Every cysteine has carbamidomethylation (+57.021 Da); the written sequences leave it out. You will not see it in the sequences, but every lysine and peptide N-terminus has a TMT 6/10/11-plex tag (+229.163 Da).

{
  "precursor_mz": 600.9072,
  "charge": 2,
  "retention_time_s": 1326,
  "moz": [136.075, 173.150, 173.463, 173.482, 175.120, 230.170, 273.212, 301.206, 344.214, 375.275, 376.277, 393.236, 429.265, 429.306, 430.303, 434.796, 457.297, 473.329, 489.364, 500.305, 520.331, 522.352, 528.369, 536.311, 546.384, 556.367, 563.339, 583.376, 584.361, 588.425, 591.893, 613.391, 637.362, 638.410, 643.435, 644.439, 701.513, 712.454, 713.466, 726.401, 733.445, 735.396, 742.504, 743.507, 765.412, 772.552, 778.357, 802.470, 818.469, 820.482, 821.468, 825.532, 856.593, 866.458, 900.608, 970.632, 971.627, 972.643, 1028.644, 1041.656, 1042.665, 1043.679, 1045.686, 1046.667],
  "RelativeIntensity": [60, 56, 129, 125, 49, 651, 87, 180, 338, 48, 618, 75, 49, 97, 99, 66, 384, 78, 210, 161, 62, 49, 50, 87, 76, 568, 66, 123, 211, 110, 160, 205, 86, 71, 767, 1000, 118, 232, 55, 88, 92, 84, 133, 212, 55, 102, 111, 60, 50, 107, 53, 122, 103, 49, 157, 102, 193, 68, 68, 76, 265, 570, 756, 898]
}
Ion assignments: y1+ (376.277); y2+ (489.364); y3+ (588.425); y4+ (701.513); y5+ (772.552); y6+ (900.608); b1+ (301.206); b2+ (429.265); b3+ (500.305); b4+ (613.391); b5+ (712.454); b6+ (825.532); a1+ (273.212); parent-H2O++ (591.893); intact tag (230.170)
Ranked matches:
* AQALVLK | 0.99
Mass error: -0.7 ppm
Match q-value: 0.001
Protein match: PB1 domain-containing protein (CHLRE_10g430501v5, A0A2K3D9U2)
Position in protein: 581-587
Organism: Chlamydomonas reinhardtii
Precursor neutral mass: 1199.800 Da

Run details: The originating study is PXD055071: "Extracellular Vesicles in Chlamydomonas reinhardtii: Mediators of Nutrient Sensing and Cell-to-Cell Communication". Sample origin: Chlamydomonas reinhardtii. Experimental condition: material: extracellular vesicles from culture medium. The sample was digested using trypsin. Peptides were fragmented with HCD and the spectra were recorded on Orbitrap Fusion.